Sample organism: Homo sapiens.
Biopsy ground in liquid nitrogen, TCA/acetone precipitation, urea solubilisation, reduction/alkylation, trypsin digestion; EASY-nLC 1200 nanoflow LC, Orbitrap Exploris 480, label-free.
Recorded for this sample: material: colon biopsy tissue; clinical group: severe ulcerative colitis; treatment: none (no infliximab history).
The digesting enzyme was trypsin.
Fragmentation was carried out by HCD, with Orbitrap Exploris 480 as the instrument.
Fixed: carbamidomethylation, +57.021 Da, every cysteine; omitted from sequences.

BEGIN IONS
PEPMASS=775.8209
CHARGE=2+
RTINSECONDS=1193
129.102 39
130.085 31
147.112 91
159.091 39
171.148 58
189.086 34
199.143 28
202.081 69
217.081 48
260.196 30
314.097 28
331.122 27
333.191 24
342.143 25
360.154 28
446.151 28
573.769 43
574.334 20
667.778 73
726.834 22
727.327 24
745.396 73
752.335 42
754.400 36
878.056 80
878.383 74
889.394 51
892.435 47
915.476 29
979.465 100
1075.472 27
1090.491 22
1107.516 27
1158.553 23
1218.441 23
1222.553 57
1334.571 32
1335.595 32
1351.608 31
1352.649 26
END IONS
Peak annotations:
147.112: y_1 +K
333.191: y_2 +W
752.335: y_6
889.394: y_7 +H
1075.472: y_8 +W
667.778: y_11²⁺ +SGD
217.081: b_2 +SE
1218.441: b_11
129.102: y_1-H2O
130.085: y_1-NH3
189.086: a_2
159.091: immonium W
Assignment: SESGDWHCTASWK
ID confidence: very strong
Next best: none close
Molecular formula: C66H91N19O23S
Monoisotopic mass: 1549.6256 Da
Precursor error: +1.1 ppm
Share of listed intensity explained: 32%
Cleavages seen: 6 of 12
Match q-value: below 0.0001
Protein's organism: Homo sapiens